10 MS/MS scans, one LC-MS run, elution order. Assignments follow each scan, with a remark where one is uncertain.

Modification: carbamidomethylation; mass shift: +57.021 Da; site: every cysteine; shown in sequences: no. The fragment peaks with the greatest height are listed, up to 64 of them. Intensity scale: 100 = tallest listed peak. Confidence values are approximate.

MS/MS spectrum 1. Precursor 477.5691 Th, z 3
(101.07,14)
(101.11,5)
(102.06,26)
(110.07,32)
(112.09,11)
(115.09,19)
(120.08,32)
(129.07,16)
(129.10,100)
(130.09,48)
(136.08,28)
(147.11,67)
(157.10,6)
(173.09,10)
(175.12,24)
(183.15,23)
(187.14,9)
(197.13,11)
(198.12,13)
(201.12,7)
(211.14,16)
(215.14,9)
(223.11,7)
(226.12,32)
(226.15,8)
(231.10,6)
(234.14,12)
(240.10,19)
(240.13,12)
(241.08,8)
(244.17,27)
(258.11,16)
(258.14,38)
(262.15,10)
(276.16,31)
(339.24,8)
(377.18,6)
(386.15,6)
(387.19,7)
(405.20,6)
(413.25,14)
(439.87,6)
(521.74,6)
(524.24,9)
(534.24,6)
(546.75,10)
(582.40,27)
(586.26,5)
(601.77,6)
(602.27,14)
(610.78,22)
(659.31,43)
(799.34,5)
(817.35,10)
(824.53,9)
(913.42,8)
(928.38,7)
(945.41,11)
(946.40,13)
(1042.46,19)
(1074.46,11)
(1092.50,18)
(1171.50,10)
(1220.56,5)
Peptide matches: {"LPQCLREEEEK": "firm, 99%"}
Share of listed intensity explained: 49%
Species: Homo sapiens
Peaks accounted for:
| m/z | ion |
|---|---|
| 147.11 | y1 |
| 276.16 | y2 |
| 405.20 | y3 |
| 534.24 | y4 |
| 1092.50 | y8 |
| 546.75 | y8 2+ |
| 1220.56 | y9 |
| 610.78 | y9 2+ |
| 659.31 | y10 2+ |
| 439.87 | y10 3+ |
| 211.14 | b2 |
| 129.10 | y1-H2O |
| 130.09 | y1-NH3 |
| 258.14 | y2-H2O |
| 387.19 | y3-H2O |
| 601.77 | y9-H2O 2+ |
| 602.27 | y9-NH3 2+ |
| 183.15 | a2 |
| 386.15 | int. PQC |
| 101.07 | immonium Q |
| 101.11 | immonium K |
| 102.06 | immonium E |
| 112.09 | immonium R-NH3 |

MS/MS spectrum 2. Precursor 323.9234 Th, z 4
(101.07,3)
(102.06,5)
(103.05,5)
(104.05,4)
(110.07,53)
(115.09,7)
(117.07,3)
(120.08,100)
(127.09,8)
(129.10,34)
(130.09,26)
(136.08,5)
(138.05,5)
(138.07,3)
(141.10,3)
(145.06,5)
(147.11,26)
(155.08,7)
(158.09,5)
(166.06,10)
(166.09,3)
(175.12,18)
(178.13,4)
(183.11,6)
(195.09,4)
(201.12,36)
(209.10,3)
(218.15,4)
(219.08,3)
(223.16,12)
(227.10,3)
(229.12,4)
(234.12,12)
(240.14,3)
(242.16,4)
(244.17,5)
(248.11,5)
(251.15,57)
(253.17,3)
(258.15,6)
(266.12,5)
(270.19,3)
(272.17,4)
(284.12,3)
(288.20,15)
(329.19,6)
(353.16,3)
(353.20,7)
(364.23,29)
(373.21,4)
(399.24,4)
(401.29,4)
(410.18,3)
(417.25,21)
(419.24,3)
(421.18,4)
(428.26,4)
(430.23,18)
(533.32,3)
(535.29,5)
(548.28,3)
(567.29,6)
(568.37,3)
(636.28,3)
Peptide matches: {"LHIFSGAHGPEK": "firm, 99%"}
Share of listed intensity explained: 62%
Species: Homo sapiens
Peaks accounted for:
| m/z | ion |
|---|---|
| 147.11 | y1 |
| 373.21 | y3 |
| 430.23 | y4 |
| 567.29 | y5 |
| 251.15 | b2 |
| 364.23 | b3 |
| 129.10 | y1-H2O |
| 130.09 | y1-NH3 |
| 258.15 | y2-H2O |
| 223.16 | a2 |
| 117.07 | int. SG-CO |
| 127.09 | int. GP-CO |
| 145.06 | int. SG |
| 155.08 | int. GP |
| 195.09 | int. HG |
| 209.10 | int. AH |
| 227.10 | int. PE |
| 266.12 | int. GAH |
| 353.16 | int. SGAH |
| 421.18 | int. HGPE |
| 102.06 | immonium E |
| 110.07 | immonium H |
| 120.08 | immonium F |

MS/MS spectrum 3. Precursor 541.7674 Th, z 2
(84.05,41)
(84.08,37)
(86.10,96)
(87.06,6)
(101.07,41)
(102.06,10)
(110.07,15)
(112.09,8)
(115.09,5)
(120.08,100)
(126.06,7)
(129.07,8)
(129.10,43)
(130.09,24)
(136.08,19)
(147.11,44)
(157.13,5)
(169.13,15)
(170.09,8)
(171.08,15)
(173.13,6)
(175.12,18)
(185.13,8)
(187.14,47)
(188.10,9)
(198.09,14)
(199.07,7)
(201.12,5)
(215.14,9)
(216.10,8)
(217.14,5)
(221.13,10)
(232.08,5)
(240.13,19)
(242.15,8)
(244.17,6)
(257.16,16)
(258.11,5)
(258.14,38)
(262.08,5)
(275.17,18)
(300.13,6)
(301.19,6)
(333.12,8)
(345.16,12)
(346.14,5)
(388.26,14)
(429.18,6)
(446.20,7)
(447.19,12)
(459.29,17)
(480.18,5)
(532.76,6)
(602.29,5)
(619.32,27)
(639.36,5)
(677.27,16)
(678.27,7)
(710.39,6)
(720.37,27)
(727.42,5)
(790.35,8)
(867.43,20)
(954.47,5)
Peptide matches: {"QSFTCALQK": "firm, 99%"}
Share of listed intensity explained: 70%
Species: Homo sapiens
Peaks accounted for:
| m/z | ion |
|---|---|
| 147.11 | y1 |
| 275.17 | y2 |
| 388.26 | y3 |
| 459.29 | y4 |
| 619.32 | y5 |
| 720.37 | y6 |
| 954.47 | y8 |
| 216.10 | b2 |
| 129.10 | y1-H2O |
| 130.09 | y1-NH3 |
| 257.16 | y2-H2O |
| 258.14 | y2-NH3 |
| 602.29 | y5-NH3 |
| 198.09 | b2-H2O |
| 199.07 | b2-NH3 |
| 345.16 | b3-H2O |
| 346.14 | b3-NH3 |
| 446.20 | b4-H2O |
| 447.19 | b4-NH3 |
| 677.27 | b6-H2O |
| 790.35 | b7-H2O |
| 101.07 | a1 |
| 188.10 | a2 |
| 532.76 | p-H2O 2+ |
| 157.13 | int. AL-CO |
| 185.13 | int. AL |
| 232.08 | int. CA |
| 242.15 | int. LQ |
| 262.08 | int. TC |
| 333.12 | int. TCA |
| 84.05 | immonium Q-NH3 |
| 84.08 | immonium K-NH3 |
| 86.10 | immonium L/I |
| 120.08 | immonium F |

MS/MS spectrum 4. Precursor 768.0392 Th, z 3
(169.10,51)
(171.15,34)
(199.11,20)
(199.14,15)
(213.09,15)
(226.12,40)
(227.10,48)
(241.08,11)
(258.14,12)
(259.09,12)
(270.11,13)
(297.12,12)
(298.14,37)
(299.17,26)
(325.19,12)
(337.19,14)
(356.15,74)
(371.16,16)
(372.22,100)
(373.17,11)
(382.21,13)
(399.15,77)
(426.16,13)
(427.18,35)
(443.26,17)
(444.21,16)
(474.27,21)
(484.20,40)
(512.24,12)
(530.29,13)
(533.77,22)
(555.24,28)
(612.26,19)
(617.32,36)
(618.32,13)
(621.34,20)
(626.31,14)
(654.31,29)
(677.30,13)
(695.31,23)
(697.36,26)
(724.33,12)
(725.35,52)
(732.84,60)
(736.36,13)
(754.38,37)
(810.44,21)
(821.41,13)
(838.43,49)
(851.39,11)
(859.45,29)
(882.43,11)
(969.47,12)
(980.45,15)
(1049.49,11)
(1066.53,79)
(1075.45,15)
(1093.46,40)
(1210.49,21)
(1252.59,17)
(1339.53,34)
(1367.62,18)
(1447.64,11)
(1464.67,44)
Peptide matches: {"APEEQGLLPN[+0.9840]GEPSQHSSAPQK": "firm, 99%"}
Share of listed intensity explained: 70%
Species: Homo sapiens
Peaks accounted for:
| m/z | ion |
|---|---|
| 372.22 | y3 |
| 443.26 | y4 |
| 530.29 | y5 |
| 617.32 | y6 |
| 754.38 | y7 |
| 969.47 | y9 |
| 1066.53 | y10 |
| 533.77 | y10 2+ |
| 1252.59 | y12 |
| 1367.62 | y13 |
| 1464.67 | y14 |
| 732.84 | y14 2+ |
| 169.10 | b2 |
| 298.14 | b3 |
| 427.18 | b4 |
| 555.24 | b5 |
| 612.26 | b6 |
| 725.35 | b7 |
| 838.43 | b8 |
| 258.14 | y2-NH3 |
| 1049.49 | y10-NH3 |
| 1447.64 | y14-NH3 |
| 821.41 | b8-NH3 |
| 199.11 | int. PE-CO |
| 213.09 | int. PN[+0.9840] |
| 226.12 | int. PQ |
| 227.10 | int. PE |
| 241.08 | int. EE-H2O |
| 259.09 | int. EE |
| 270.11 | int. PN[+0.9840]G |
| 299.17 | int. QGL |
| 356.15 | int. PEE |
| 371.16 | int. GEPS |
| 399.15 | int. PN[+0.9840]GE |
| 484.20 | int. PEEQ |
| 654.31 | int. PEEQGL |

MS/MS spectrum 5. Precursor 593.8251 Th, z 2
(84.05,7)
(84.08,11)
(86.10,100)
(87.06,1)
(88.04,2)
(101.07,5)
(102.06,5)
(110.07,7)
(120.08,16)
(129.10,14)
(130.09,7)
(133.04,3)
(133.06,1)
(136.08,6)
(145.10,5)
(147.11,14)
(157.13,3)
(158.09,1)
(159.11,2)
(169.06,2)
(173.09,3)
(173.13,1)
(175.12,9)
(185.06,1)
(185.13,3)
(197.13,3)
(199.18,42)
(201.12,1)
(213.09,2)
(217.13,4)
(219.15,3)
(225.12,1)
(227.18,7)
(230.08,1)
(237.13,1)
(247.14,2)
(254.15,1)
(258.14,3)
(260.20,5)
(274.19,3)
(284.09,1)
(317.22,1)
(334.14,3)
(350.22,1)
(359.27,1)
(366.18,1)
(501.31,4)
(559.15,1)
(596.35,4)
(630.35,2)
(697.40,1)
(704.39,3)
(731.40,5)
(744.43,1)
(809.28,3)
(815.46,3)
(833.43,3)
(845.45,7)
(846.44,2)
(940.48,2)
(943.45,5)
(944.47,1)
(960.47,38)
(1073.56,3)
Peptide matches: {"IIN[+0.9840]NTENLVR": "good, 90%", "IINN[+0.9840]TENLVR": "speculative, 5%"}
Share of listed intensity explained: 59%
Species: Homo sapiens
Peaks accounted for (top candidate):
| m/z | ion |
|---|---|
| 175.12 | y1 |
| 274.19 | y2 |
| 501.31 | y4 |
| 630.35 | y5 |
| 731.40 | y6 |
| 845.45 | y7 |
| 960.47 | y8 |
| 1073.56 | y9 |
| 227.18 | b2 |
| 158.09 | y1-NH3 |
| 943.45 | y8-NH3 |
| 199.18 | a2 |
| 230.08 | int. N[+0.9840]N |
| 84.05 | immonium E-H2O |
| 86.10 | immonium L/I |
| 87.06 | immonium N |
| 102.06 | immonium E |

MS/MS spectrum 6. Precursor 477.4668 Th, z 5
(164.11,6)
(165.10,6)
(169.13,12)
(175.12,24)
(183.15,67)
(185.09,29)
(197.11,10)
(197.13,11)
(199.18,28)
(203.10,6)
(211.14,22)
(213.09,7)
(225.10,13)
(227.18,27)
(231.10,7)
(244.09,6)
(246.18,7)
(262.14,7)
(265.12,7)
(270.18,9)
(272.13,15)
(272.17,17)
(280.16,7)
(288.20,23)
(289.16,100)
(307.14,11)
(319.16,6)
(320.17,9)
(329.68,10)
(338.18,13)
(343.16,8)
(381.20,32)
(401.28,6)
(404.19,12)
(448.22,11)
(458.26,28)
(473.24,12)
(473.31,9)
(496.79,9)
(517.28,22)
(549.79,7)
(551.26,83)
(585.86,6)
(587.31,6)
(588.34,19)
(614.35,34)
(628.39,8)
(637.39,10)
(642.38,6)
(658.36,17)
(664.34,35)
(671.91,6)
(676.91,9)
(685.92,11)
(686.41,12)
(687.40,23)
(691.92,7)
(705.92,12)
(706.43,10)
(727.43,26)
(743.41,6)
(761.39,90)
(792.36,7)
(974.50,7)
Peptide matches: {"DPSGRPLRLPPVLSHPIFDNR": "good, 90%"}
Share of listed intensity explained: 41%
Species: Homo sapiens
Peaks accounted for:
| m/z | ion |
|---|---|
| 175.12 | y1 |
| 289.16 | y2 |
| 404.19 | y3 |
| 551.26 | y4 |
| 664.34 | y5 |
| 761.39 | y6 |
| 381.20 | y6 2+ |
| 549.79 | y9 2+ |
| 213.09 | b2 |
| 496.79 | b9 2+ |
| 272.13 | y2-NH3 |
| 185.09 | a2 |
| 320.17 | int. LSH-H2O |
| 338.18 | int. LSH |

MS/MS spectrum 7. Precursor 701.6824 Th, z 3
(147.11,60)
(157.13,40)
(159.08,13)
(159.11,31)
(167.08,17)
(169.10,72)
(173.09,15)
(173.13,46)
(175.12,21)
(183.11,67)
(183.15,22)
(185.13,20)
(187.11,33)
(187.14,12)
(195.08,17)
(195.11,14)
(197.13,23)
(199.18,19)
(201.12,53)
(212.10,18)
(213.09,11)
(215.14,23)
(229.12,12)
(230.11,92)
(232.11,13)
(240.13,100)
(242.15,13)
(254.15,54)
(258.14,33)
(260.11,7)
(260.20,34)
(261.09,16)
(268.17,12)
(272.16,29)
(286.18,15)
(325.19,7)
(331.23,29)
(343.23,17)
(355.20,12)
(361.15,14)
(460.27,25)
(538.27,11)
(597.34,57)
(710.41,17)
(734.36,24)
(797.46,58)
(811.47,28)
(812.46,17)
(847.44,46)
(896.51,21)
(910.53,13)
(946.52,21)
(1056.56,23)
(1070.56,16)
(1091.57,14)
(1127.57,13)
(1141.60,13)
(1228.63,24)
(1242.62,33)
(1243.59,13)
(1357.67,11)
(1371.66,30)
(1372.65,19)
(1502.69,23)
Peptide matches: {"VTALTQ[+0.9840]MESACVTIHEALK": "fair, 65%", "VTALTQMESACVTIHEALK with an M+1 precursor": "speculative, 25%"}
Species: Homo sapiens
Peaks accounted for (top candidate):
| m/z | ion |
|---|---|
| 147.11 | y1 |
| 260.20 | y2 |
| 331.23 | y3 |
| 460.27 | y4 |
| 597.34 | y5 |
| 710.41 | y6 |
| 811.47 | y7 |
| 910.53 | y8 |
| 1070.56 | y9 |
| 1141.60 | y10 |
| 1228.63 | y11 |
| 1357.67 | y12 |
| 201.12 | b2 |
| 272.16 | b3 |
| 183.11 | b2-H2O |
| 254.15 | b3-H2O |
| 173.13 | a2 |
| 268.17 | int. TAL-H2O |
| 286.18 | int. TAL |
| 361.15 | int. CVT |

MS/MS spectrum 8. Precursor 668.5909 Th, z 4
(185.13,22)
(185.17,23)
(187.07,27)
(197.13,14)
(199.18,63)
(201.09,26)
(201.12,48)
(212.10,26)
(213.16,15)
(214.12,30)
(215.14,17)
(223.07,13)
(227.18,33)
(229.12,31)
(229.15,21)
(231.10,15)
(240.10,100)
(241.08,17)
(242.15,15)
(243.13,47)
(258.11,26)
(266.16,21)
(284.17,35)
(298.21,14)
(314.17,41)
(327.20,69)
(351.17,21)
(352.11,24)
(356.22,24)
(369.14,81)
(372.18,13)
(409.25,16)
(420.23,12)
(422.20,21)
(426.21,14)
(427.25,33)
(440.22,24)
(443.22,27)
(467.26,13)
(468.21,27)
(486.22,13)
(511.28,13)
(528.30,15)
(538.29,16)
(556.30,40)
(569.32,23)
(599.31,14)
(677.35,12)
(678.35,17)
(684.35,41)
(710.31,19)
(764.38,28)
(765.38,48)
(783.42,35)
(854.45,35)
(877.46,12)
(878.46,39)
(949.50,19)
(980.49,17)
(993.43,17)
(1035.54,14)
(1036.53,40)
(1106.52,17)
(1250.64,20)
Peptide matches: {"EQEVLIDEQLHSPEGLAVDWVHK": "good, 90%"}
Share of listed intensity explained: 30%
Species: Homo sapiens
Peaks accounted for:
| m/z | ion |
|---|---|
| 284.17 | y2 |
| 569.32 | y4 |
| 684.35 | y5 |
| 783.42 | y6 |
| 854.45 | y7 |
| 1250.64 | y11 |
| 980.49 | y17 2+ |
| 258.11 | b2 |
| 486.22 | b4 |
| 599.31 | b5 |
| 266.16 | y2-H2O |
| 240.10 | b2-H2O |
| 241.08 | b2-NH3 |
| 369.14 | b3-H2O |
| 468.21 | b4-H2O |
| 242.15 | int. GLA |

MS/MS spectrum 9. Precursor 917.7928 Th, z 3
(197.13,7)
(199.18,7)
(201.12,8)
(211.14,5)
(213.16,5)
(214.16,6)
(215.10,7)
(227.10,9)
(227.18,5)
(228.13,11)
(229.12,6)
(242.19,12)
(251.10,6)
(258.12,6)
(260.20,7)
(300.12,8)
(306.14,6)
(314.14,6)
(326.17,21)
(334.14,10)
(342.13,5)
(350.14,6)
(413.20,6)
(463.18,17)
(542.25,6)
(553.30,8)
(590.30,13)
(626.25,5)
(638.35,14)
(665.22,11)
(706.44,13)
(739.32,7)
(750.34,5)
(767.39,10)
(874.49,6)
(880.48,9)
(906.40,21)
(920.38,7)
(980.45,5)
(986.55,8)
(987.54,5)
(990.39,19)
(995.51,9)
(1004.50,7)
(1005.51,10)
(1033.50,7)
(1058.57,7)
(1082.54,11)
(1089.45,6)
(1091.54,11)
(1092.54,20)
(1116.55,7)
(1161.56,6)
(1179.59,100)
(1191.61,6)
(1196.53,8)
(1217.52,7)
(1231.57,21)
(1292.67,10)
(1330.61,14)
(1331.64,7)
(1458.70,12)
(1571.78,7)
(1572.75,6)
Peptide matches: {"KIPEDYCPLDVQIPSDLEGSAYIK with an M+1 precursor": "good, 90%"}
Share of listed intensity explained: 59%
Species: Homo sapiens
Peaks accounted for:
| m/z | ion |
|---|---|
| 260.20 | y2 |
| 638.35 | y6 |
| 767.39 | y7 |
| 880.48 | y8 |
| 995.51 | y9 |
| 1082.54 | y10 |
| 1179.59 | y11 |
| 590.30 | y11 2+ |
| 1292.67 | y12 |
| 242.19 | b2 |
| 906.40 | b7 |
| 1116.55 | b9 |
| 1231.57 | b10 |
| 1330.61 | b11 |
| 1458.70 | b12 |
| 1571.78 | b13 |
| 1161.56 | y11-H2O |
| 201.12 | int. LD-CO |
| 211.14 | int. IP |
| 215.10 | int. DV |
| 227.10 | int. PE |
| 228.13 | int. VQ |
| 229.12 | int. LD |
| 300.12 | int. PSD |
| 326.17 | int. PLD |
| 342.13 | int. PED |
| 413.20 | int. IPSD |
| 542.25 | int. PSDLE |
| 553.30 | int. PLDVQ |
| 665.22 | int. PEDYC |

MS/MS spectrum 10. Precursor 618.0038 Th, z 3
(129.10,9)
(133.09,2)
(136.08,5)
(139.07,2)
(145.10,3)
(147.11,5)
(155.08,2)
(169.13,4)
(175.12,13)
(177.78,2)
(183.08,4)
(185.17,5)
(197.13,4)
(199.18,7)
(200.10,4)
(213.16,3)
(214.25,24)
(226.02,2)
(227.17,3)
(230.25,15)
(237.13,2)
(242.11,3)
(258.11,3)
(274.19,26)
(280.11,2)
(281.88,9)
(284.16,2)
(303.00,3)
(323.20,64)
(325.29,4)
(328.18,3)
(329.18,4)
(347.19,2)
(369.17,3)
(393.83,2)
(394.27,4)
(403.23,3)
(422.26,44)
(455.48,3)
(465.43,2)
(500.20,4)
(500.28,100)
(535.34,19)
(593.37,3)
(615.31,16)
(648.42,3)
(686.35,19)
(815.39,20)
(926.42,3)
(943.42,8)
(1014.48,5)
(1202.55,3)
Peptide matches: {"LLPVLLSTAQEADPEVR with an M+1 precursor": "good, 85%", "another sequence or form": "speculative, 15%"}
Share of listed intensity explained: 47%
Species: Homo sapiens
Peaks accounted for:
| m/z | ion |
|---|---|
| 175.12 | y1 |
| 274.19 | y2 |
| 403.23 | y3 |
| 500.28 | y4 |
| 615.31 | y5 |
| 686.35 | y6 |
| 815.39 | y7 |
| 1014.48 | y9 |
| 1202.55 | y11 |
| 227.17 | b2 |
| 926.42 | y8-NH3 |
| 199.18 | a2 |
| 169.13 | int. PV-CO |
| 185.17 | int. VL-CO |
| 197.13 | int. PV |
| 200.10 | int. AQ |
| 213.16 | int. VL |
| 258.11 | int. QE |

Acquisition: Organism: Homo sapiens. The protease used was trypsin. Fragmentation type: HCD.